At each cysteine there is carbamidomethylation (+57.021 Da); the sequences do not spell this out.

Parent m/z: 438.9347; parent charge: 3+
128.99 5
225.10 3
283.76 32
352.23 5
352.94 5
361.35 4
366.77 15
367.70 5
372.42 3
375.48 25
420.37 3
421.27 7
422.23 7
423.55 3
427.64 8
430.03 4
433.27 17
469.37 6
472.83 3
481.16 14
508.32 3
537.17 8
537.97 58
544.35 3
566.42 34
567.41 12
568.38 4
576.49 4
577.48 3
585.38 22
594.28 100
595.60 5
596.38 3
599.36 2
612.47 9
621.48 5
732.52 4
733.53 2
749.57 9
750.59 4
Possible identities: {"KLISGIHPPPQK": "99%"}
Elemental formula: C61H103N17O15; Theoretical neutral mass: 1313.7820 Da; Error: +0.2 ppm; Backbone bonds with an ion: 6 of 11; Source protein: PDZ domain-containing protein 8 (Pdzd8, B9EJ80); Residues: 538-549; Species: Mus musculus; Precursor neutral mass: 1313.782 Da; Order not fixed by the main ion series: S4-I6, P10-K12
Fragment matches: 372.42 [y3] | 469.37 [y4] | 566.42 [y5] | 283.76 [y5++] | 352.23 [y6++] | 481.16 [y9++] | 594.28 [y11++] | 612.47 [b6] | 749.57 [b7] | 375.48 [b7++] | 433.27 [parent-H2O+++] | 567.41 [y5 isotope] | 750.59 [b7 isotope]

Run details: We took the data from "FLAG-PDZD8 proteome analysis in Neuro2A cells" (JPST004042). Sample from Mus musculus. Sample conditions: strain: Neuro2A; material: cells; extract: anti-FLAG immunoprecipitate, SDS-PAGE separated. Cleavage enzyme: trypsin. Tandem mass spectra were obtained on LTQ Orbitrap. Fragments were measured at unit resolution, so match them within 0.5 m/z.